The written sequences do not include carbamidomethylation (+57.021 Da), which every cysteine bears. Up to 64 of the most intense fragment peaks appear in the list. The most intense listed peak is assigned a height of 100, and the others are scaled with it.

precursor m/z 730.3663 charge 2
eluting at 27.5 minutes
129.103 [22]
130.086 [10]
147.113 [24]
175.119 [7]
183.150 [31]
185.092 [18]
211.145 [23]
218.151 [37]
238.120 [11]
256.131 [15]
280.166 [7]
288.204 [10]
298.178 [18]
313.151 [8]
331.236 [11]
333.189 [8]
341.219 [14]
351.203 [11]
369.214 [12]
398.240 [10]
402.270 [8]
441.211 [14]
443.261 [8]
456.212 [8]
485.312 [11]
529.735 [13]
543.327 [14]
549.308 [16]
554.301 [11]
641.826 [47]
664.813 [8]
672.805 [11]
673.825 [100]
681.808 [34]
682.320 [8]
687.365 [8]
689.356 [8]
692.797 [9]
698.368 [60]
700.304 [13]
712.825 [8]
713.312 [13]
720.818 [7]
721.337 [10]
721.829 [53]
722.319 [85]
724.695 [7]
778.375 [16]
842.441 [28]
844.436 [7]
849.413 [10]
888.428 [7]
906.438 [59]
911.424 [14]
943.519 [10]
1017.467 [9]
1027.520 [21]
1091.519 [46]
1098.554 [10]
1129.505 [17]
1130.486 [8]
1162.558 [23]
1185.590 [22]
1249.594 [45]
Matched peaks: 147.113 is y1, 218.151 is y2, 331.236 is y3, 402.270 is y4, 549.308 is y5, 778.375 is y7, 849.413 is y8, 906.438 is y9, 1091.519 is y11, 1162.558 is y12, 1249.594 is y13, 673.825 is y14^2+, 211.145 is b2, 298.178 is b3, 369.214 is b4, 554.301 is b6, 911.424 is b10, 1129.505 is b12, 129.103 is y1-H2O, 130.086 is y1-NH3, 485.312 is y5-CH4SO, 842.441 is y9-CH4SO, 888.428 is y9-H2O, 1017.467 is y10-NH3, 1027.520 is y11-CH4SO, 1098.554 is y12-CH4SO, 1185.590 is y13-CH4SO, 641.826 is y14-CH4SO^2+, 664.813 is y14-H2O^2+, 280.166 is b3-H2O, 351.203 is b4-H2O, 183.150 is a2, 341.219 is a4, 698.368 is precursor-CH4SO^2+, 185.092 is int. PS, 238.120 is int. PSA-H2O, 256.131 is int. PSA, 313.151 is int. PSAG, 441.211 is int. PSAGQ
Possible peptides: {"LPSAGQGANDM(ox)ALAK": "99%"}
Molecular formula: C60H102N18O22S | Theoretical neutral mass: 1458.7137 Da | Error: +3.0 ppm | Matched intensity: 70% | Taxon: Homo sapiens | Residues whose order the peaks leave open: G5-Q6, N9-D10

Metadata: Taxonomy: Homo sapiens. Digestion of the proteins employed trypsin. Which fragmentation method? HCD.